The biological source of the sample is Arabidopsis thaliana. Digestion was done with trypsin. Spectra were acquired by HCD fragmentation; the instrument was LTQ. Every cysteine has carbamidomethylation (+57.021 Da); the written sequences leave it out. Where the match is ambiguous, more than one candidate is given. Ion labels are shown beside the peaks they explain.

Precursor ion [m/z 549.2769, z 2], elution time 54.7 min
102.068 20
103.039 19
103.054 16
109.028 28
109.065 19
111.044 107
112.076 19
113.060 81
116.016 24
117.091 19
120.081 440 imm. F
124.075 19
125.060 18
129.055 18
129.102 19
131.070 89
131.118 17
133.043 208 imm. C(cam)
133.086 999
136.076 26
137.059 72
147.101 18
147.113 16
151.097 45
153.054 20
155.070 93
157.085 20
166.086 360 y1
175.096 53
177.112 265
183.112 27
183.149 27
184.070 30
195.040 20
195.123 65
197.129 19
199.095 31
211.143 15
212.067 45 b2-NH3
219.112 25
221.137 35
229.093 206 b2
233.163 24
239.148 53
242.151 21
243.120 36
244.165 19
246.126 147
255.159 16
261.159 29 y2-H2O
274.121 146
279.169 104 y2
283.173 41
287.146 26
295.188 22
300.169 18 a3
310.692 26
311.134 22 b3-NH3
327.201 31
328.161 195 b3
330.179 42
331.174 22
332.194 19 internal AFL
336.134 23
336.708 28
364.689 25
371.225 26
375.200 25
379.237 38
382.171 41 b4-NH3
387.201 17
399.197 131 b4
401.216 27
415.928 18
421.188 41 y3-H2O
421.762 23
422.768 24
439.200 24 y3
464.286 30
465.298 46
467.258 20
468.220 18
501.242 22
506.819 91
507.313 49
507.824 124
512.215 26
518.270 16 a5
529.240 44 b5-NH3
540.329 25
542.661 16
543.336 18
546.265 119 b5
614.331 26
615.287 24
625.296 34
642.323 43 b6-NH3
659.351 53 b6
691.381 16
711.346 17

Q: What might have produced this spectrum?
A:
  NNVAFLCLF (prob. 99%)

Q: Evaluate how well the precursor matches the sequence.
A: The mass error is +1.5 ppm, as the calculated m/z is 549.2761.

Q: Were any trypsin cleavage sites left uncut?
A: None.

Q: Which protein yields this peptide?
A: Coatomer subunit beta'-1 (At1g79990, Q9CAA0), residues 725 to 733; it is shared, with other genes numbering 10.